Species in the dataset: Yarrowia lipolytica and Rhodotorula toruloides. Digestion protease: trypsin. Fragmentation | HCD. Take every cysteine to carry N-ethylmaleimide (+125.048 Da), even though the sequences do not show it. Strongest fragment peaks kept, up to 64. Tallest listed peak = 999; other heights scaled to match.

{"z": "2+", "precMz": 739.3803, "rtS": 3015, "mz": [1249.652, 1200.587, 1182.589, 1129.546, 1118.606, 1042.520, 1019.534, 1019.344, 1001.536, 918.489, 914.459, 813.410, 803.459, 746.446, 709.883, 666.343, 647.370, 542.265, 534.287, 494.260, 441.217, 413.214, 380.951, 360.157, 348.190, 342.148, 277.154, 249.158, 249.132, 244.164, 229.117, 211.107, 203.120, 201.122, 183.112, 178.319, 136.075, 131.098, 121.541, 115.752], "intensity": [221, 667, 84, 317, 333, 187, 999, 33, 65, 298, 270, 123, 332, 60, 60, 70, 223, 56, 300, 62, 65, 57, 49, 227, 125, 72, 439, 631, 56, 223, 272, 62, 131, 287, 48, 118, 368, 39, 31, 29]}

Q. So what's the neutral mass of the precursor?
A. That works out to 1476.746 Da: (m/z − 1.00728) × 2.

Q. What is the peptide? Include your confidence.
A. EVMVTDGVIGTQTK
Conf.: 99%
Alternative assignments: none found

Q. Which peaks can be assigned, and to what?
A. 201.122 is a2+, 211.107 is b2-H2O+, 229.117 is b2+, 342.148 is b3-H2O+, 360.157 is b3+, 441.217 is b4-H2O+, 534.287 is y5+, 542.265 is b5-H2O+, 647.370 is y6+, 666.343 is y13-NH3++, 746.446 is y7+, 803.459 is y8+, 918.489 is y9+, 1001.536 is y10-H2O+, 1019.534 is y10+, 1118.606 is y11+, 1249.652 is y12+
Likely co-fragmented peptide: YLASQTFTASYPK (2+, m/z 738.87): 244.164 is y2+, 277.154 is b2+, 348.190 is b3+, 494.260 is y4+, 813.410 is y7+, 914.459 is y8+, 1042.520 is y9+, 1129.546 is y10+, 1200.587 is y11+